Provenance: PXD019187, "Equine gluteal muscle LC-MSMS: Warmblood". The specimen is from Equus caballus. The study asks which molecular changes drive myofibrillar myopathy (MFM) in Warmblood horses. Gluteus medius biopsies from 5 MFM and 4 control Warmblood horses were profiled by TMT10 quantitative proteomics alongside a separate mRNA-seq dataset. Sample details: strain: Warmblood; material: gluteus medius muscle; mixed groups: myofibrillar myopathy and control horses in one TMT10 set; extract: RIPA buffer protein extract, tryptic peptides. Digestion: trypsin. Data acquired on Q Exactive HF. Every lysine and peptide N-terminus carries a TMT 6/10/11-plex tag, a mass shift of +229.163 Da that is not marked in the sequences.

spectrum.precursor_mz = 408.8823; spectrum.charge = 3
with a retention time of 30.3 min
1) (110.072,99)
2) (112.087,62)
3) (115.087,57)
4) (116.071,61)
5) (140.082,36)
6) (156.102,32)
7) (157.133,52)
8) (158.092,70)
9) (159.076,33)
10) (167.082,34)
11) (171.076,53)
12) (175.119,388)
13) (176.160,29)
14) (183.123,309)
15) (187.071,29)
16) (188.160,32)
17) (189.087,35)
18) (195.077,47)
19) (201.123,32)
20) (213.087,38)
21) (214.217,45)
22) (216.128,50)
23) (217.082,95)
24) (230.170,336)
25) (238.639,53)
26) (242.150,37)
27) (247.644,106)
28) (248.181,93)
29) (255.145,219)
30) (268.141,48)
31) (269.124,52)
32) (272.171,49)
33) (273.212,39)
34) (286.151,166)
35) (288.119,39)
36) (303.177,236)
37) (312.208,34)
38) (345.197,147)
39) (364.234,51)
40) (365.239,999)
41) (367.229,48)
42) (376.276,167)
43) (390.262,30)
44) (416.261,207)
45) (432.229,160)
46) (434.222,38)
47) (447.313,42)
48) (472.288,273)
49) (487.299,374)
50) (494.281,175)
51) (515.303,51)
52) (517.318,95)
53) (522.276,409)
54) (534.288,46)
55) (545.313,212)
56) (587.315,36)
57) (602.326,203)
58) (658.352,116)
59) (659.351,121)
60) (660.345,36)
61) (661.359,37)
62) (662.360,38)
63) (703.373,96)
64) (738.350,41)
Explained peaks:
| m/z | ion |
|---|---|
| 175.119 | y1 |
| 303.177 | y2 |
| 416.261 | y3 |
| 487.299 | y4 |
| 602.326 | y5 |
| 703.373 | y6 |
| 522.276 | b2 |
| 738.350 | b4 |
| 158.092 | y1-NH3 |
| 286.151 | y2-NH3 |
| 365.239 | a1 |
| 494.281 | a2 |
| 159.076 | internal DA-CO |
| 187.071 | internal DA |
| 189.087 | internal TD-CO |
| 217.082 | internal TD |
| 242.150 | internal IQ |
| 288.119 | internal TDA |
| 112.087 | R-NH3 immonium |
| 230.170 | tag ion |
Sequence: YETDAIQR
How sure: 99%
Explained intensity: 54%
Bond coverage: 6 of 7
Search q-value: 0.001
Order not shown by the fragments: Y1-E2